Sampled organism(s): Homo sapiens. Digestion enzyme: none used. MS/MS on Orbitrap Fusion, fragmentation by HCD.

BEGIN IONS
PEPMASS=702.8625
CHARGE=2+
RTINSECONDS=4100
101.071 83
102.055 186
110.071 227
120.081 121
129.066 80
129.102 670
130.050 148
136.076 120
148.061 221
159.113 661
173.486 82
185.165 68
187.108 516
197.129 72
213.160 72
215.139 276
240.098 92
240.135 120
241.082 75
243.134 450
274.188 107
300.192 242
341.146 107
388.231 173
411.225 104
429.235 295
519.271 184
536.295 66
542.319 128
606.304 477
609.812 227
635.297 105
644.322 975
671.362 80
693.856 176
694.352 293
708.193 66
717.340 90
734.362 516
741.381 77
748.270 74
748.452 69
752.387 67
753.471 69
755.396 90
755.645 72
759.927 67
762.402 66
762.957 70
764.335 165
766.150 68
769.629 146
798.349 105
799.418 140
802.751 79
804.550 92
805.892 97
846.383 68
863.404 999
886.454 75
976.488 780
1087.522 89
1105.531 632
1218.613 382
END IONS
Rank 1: SVLEIEQSMNRV (firm, 99%)
Modifications: none
Formula: C58H101N17O21S
Calculated monoisotopic mass: 1403.7079 Da
Share of listed intensity explained: 71%
Protein match: Protein fem-1 homolog B (FEM1B, Q9UK73)
Residues: 414-425
Measured neutral mass: 1403.710 Da
Order not shown by the fragments: S1-V2
Marked peaks:
y7	863.40
b11++	644.32
y8	976.49
a2	159.11
y9	1105.53
y6	734.36
b2	187.11
y5	606.30
internal LE	243.13
y10	1218.61
b4	429.24
parent-NH3++	694.35
internal LE-CO	215.14
b3	300.19
y10++	609.81
imm E	102.06
y4	519.27
parent-H2O++	693.86
y3	388.23
b7	799.42
b5	542.32
y2	274.19
b4-H2O	411.23
y6-NH3	717.34
y9-H2O	1087.52
imm Q	101.07
b6	671.36
b8	886.45
internal VL	213.16
internal VL-CO	185.17
y7-NH3	846.38